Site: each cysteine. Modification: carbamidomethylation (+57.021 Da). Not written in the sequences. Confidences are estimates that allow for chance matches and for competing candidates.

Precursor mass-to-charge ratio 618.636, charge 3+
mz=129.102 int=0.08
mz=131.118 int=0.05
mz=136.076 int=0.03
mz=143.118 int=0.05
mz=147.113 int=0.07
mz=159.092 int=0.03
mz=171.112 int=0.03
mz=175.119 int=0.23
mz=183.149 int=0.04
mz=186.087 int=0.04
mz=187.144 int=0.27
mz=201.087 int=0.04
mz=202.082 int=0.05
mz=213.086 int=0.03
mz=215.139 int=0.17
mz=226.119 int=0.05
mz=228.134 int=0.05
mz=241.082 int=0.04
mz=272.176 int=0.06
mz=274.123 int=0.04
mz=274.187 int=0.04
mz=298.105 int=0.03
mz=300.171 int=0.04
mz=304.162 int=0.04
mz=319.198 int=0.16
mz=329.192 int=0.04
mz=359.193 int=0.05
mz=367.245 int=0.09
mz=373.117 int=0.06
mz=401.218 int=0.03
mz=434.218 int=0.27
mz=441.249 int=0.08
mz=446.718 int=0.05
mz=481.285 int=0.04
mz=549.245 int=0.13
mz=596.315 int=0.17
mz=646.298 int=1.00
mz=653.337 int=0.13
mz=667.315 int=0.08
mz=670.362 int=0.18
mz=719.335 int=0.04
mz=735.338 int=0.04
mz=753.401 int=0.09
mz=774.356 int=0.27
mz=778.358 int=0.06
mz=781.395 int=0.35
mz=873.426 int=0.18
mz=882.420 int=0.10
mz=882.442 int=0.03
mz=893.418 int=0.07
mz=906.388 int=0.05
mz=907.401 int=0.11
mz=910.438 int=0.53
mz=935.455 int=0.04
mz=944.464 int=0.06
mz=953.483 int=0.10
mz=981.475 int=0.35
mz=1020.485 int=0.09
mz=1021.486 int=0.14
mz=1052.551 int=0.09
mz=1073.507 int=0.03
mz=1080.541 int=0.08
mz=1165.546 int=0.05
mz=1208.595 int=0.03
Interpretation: RPIGGDGQEAVQPDCVR [0.99]
Matched intensity: 67%
Bond coverage: 13 of 16
Neutral mass: 1852.886 Da
Residues the ladder does not order: R1-I3
Fragment ions:
y5: 646.298
b9: 910.438
b8: 781.395
b10: 981.475
y3: 434.218
y6: 774.356
y1: 175.119
y7: 873.426
b6: 596.315
b7: 653.337
y4: 549.245
a10: 953.483
a11: 1052.551
b3: 367.245
a8: 753.401
b11: 1080.541
b9-NH3: 893.418
y8: 944.464
int(PDC): 373.117
int(QP): 226.119
int(IG-CO): 143.118
b9-H2O++: 446.718
int(VQ): 228.134
y2: 274.187
int(GQ): 186.087
int(EA): 201.087
b5: 481.285
a9: 882.442
y9: 1073.507
int(IG): 171.112
b12: 1208.595
int(PD): 213.086

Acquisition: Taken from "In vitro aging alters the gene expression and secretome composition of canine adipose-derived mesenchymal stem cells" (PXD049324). Organism of origin: Canis lupus familiaris. Recorded for this sample: strain: adipose-derived mesenchymal stem cells; material: secretome (conditioned culture medium); health: healthy donor; medium: serum-free DMEM low glucose, 48 h; extract: TCA/deoxycholate protein precipitation, trypsin digest. Protein digestion was performed with trypsin. Measured on Q Exactive Plus.